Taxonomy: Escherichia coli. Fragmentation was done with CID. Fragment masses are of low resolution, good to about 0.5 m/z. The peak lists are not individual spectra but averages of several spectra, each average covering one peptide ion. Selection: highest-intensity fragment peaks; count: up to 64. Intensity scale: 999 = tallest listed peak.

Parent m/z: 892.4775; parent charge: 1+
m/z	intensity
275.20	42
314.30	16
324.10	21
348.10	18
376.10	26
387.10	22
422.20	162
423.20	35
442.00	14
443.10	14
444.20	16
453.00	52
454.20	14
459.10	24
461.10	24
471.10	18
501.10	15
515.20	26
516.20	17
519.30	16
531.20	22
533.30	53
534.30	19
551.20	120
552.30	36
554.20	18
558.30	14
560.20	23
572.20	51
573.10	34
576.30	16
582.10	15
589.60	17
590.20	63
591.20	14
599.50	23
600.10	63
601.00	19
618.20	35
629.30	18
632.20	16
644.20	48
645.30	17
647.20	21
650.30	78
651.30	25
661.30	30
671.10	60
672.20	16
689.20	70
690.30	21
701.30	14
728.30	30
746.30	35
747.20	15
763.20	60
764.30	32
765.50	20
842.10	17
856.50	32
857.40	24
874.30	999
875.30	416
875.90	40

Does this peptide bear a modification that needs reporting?
The answer is no.

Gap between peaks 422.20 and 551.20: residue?
Observed 129.00, residue mass 129.04, matched to glutamate (E).

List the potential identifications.
1) ELVEFAGK (99%)

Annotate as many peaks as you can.
422.20 y4; 423.20 y4 13C; 551.20 y5; 552.30 y5 13C; 728.30 b7-H2O; 874.30 precursor-H2O

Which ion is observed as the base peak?
The annotation at m/z 874.30 is precursor-H2O, which stands for the whole peptide after loss of water.

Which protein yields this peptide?
Pyruvate dehydrogenase [ubiquinone] (poxB, P07003), residues 218 to 225.

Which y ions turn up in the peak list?
y4 and y5.